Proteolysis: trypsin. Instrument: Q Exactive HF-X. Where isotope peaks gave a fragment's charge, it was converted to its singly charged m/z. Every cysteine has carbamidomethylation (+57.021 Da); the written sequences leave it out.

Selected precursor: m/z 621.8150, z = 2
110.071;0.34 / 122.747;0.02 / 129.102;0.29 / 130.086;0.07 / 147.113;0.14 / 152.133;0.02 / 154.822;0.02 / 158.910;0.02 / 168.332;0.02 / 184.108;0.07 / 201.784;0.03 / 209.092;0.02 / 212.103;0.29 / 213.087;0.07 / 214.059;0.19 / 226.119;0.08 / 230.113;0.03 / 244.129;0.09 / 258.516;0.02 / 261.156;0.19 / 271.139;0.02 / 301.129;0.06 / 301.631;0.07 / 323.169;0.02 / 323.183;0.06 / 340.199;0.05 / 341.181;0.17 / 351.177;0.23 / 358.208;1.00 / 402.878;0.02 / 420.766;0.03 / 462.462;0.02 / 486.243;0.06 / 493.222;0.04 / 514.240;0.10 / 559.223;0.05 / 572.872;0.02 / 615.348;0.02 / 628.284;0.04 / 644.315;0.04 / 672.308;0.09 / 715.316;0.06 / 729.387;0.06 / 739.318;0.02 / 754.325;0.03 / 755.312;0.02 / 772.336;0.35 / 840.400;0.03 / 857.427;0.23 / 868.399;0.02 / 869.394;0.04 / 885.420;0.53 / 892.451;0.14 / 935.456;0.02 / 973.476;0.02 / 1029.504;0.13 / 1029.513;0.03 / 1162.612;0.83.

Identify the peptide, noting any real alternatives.
#1 GGVHYNSGIPNK (firm, 99%)

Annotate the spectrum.
110.071 [Imm-H] | 129.102 [y1-H2O+] | 130.086 [y1-NH3+] | 147.113 [y1+] | 184.108 [internal PN-CO] | 212.103 [internal PN] | 244.129 [y2-NH3+] | 261.156 [y2+] | 301.129 [internal HY] | 323.183 [a4+] | 340.199 [y3-H2O+] | 341.181 [y3-NH3+] | 351.177 [b4+] | 358.208 [y3+] | 486.243 [a5+] | 514.240 [b5+] | 615.348 [y6+] | 628.284 [b6+] | 715.316 [b7+] | 729.387 [y7+] | 754.325 [b8-H2O+] | 755.312 [b8-NH3+] | 772.336 [b8+] | 857.427 [a9+] | 868.399 [b9-NH3+] | 885.420 [b9+] | 892.451 [y8+] | 1029.513 [y9+]

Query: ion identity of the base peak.
The identity of the m/z 358.208 peak is y3+: the last 3 residues (PNK), charge 1+.